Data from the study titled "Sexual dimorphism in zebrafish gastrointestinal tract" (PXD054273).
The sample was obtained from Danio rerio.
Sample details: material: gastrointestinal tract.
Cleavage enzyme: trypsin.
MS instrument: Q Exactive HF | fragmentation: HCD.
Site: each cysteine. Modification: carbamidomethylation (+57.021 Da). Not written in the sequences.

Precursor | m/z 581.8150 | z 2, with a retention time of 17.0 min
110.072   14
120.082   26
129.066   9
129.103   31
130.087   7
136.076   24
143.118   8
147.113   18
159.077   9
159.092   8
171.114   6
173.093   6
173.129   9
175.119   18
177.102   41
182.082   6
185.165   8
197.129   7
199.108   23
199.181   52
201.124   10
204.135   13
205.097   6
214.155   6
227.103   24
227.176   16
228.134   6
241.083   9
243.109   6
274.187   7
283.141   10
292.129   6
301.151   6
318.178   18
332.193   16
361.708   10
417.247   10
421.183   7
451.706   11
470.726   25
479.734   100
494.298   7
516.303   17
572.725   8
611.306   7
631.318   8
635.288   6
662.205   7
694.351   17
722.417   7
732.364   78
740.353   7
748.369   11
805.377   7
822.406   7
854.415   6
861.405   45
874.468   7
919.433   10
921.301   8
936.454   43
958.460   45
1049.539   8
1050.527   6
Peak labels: 147.11: y1+, 204.14: y2+, 318.18: y3+, 417.25: y4+, 694.35: y6+, 822.41: y7+, 936.45: y8+, 1049.54: y9+, 227.18: b2+, 129.10: y1-H2O+, 130.09: y1-NH3+, 301.15: y3-NH3+, 919.43: y8-NH3+, 199.18: a2+, 136.08: immonium Y
Call: ILNQNYVNGK
Probability correct: 99%
Molecular formula: C51H83N15O16
Calculated mass: 1161.6142 Da
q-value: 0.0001
Neutral mass: 1161.615 Da
Order not fixed by the main ion series: N5-Y6